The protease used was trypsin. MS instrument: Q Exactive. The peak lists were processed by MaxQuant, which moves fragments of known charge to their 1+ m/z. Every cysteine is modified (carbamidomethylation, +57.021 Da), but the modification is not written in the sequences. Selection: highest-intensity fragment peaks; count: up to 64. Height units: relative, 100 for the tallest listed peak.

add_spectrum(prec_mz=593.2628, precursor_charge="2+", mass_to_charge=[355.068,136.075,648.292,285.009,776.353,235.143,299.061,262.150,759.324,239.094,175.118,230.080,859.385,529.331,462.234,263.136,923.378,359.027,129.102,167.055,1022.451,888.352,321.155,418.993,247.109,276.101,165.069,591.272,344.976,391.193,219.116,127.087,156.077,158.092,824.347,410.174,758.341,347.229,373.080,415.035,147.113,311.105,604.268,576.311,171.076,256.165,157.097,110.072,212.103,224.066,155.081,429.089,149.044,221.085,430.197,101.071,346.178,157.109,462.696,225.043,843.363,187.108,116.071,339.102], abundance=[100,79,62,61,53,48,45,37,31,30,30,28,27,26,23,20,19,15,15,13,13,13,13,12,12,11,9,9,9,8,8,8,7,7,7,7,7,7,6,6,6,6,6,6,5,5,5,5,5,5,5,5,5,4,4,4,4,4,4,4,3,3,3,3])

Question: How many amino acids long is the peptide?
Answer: 10 residues in total.

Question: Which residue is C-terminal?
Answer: Arginine, written R.

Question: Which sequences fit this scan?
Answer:
  VYM[Oxidation]QGEAESR | 0.99

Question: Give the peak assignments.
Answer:
101.071 immonium Q
136.075 immonium Y
157.109 y1-H2O
158.092 y1-NH3
175.118 y1
235.143 a2
262.150 y2
263.136 b2
276.101 int. M[Oxidation]Q
311.105 int. YM[Oxidation]
346.178 b3-CH4SO
391.193 y3
410.174 b3
462.234 y4
591.272 y5
648.292 y6
758.341 y7-H2O
759.324 y7-NH3
776.353 y7
859.385 y8-CH4SO
923.378 y8
1022.451 y9-CH4SO

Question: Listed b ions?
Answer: b2 and b3.

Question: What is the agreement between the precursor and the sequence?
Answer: The m/z should be 593.2639 in theory, so the error is -1.8 ppm.